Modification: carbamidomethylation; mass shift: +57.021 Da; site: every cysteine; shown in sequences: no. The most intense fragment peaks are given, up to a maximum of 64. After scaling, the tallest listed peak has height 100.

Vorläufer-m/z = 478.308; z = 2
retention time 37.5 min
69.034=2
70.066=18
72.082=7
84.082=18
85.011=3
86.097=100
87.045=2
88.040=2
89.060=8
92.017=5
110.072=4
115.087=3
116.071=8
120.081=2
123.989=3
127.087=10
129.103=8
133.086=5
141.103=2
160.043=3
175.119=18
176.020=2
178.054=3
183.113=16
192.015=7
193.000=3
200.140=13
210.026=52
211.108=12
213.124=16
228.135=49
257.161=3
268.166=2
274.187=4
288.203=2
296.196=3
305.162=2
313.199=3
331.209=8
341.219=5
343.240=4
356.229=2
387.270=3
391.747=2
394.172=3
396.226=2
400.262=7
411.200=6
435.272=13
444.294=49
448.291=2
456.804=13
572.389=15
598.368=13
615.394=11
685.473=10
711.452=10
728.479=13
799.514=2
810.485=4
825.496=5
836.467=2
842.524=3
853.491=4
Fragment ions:
86.097 Imm-L/I
444.294 y_4+
228.135 b_2+
175.119 y_1+
728.479 y_6+
200.140 a_2+
598.368 y_5-NH3+
211.108 b_2-NH3+
615.394 y_5+
711.452 y_6-NH3+
72.082 Imm-V
341.219 b_3+
825.496 y_7-NH3+
274.187 y_2+
842.524 y_7+
387.270 y_3+
257.161 y_2-NH3+
356.229 y_6-NH3++
Peptide: LNLK[Carbamyl]GLVR
ID confidence: very likely, 90%
Intensity explained: 50%
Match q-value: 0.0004
Protein match: Ferredoxin, 2Fe-2S (NITINOP_3223, A0A0S4KUW2)
Residues: 43-50
Species: Candidatus Nitrospira
Measured neutral mass: 954.601 Da

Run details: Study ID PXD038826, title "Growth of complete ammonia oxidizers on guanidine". Sample organism: Candidatus Nitrospira inopinata. The peptides come from proteins digested with trypsin. Peptides were fragmented with HCD and the spectra were recorded on Q Exactive HF.